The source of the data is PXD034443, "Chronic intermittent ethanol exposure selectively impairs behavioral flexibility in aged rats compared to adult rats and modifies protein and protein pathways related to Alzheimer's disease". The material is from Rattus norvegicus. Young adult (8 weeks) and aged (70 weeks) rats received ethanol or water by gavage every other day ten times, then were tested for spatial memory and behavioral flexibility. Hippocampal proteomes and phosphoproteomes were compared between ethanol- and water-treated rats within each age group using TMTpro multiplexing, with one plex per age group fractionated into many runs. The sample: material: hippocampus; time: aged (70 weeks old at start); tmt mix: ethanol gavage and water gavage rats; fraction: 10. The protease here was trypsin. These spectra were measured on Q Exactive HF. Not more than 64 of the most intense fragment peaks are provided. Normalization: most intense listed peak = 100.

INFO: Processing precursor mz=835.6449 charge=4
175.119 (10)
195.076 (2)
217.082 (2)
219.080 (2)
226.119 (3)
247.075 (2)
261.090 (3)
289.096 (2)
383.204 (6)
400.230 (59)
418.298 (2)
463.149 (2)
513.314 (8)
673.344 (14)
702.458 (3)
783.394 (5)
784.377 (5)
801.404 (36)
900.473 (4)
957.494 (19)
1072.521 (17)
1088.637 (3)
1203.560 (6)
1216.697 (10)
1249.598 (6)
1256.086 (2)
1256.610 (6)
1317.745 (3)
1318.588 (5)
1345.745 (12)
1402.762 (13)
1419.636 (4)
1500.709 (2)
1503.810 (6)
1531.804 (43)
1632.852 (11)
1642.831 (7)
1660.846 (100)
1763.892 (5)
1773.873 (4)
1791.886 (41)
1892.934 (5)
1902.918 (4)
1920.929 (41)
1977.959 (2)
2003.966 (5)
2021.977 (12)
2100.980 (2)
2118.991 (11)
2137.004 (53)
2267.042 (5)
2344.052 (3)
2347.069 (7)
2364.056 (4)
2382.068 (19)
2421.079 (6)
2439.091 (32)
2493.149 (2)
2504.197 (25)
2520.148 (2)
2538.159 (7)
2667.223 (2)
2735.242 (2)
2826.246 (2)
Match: [TMTpro]-IQRPSTTQEGEEMETDMDGVQC[Carbamidomethyl]IPQR [confident]
Mods: a TMTpro tag on the N-terminus and carbamidomethylation on C22
Theoretical neutral mass: 3338.5502 Da
Precursor mass error: +0.1 ppm
Cleavages seen: 20 of 25
Precursor neutral mass: 3338.550 Da
Fragment annotation:
175.119 → y1
217.082 → TD internal
219.080 → DM-CO internal
226.119 → PQ internal
247.075 → DM internal
261.090 → EM internal
289.096 → QC[Carbamidomethyl] internal
383.204 → y3-NH3
400.230 → y3
418.298 → b1
463.149 → TDMD internal
513.314 → y4
673.344 → y5
702.458 → b3
784.377 → y6-NH3
801.404 → y6
900.473 → y7
957.494 → y8
1072.521 → y9
1088.637 → b7
1203.560 → y10
1216.697 → b8
1317.745 → a9
1318.588 → y11
1345.745 → b9
1402.762 → b10
1419.636 → y12
1503.810 → a11
1531.804 → b11
1632.852 → a12
1642.831 → b12-H2O
1660.846 → b12
1763.892 → a13
1773.873 → b13-H2O
1791.886 → b13
1892.934 → a14
1902.918 → b14-H2O
1920.929 → b14
2003.966 → b15-H2O
2021.977 → b15
2118.991 → b16-H2O
2137.004 → b16
2667.223 → b21